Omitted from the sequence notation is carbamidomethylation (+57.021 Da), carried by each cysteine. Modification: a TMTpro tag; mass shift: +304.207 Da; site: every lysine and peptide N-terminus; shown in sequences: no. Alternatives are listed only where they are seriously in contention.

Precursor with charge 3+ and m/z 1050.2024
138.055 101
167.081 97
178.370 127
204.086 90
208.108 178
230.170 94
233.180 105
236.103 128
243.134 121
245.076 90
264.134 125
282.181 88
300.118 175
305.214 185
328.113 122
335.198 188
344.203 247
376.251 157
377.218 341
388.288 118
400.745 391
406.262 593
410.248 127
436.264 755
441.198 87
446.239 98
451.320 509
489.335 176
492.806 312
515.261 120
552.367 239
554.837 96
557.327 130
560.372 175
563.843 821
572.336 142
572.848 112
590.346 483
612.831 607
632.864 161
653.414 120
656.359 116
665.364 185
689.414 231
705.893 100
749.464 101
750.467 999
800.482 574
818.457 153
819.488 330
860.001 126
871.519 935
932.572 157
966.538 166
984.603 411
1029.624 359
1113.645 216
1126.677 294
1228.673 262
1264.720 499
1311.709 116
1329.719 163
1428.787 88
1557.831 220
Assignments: 451.320 [y1 +K] | 552.367 [y2 +T] | 653.414 [y3 +T] | 750.467 [y4 +P] | 612.831 [y8²⁺] | 406.262 [b1 +T] | 590.346 [b3 +PS] | 800.482 [b5 +PL] | 871.519 [b6 +A] | 984.603 [b7 +L] | 1113.645 [b8 +E] | 1228.673 [b9 +D] | 1329.719 [b10 +T] | 1428.787 [b11 +V] | 1557.831 [b12 +E] | 819.488 [y5-H3PO4] | 410.248 [y5-H3PO4²⁺] | 932.572 [y6-H3PO4] | 1029.624 [y7-H3PO4] | 1126.677 [y8-H3PO4] | 563.843 [y8-H3PO4²⁺] | 572.336 [b3-H2O] | 1311.709 [b10-H2O] | 243.134 [LE internal] | 245.076 [ED internal] | 282.181 [PLA internal] | 305.214 [intact tag]
Candidates, best first:
* TPSPLALEDTVELSS[+79.9663]PPLS[+79.9663]PTTK, probability 0.70
* TPSPLALEDTVELS[+79.9663]SPPLS[+79.9663]PTTK, probability 0.25
Species: Mus musculus

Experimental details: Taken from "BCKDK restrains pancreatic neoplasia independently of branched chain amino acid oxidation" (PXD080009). Species sampled: Mus musculus. Proteolysis: trypsin. Mass spectrometer Orbitrap Fusion Lumos, fragmentation HCD.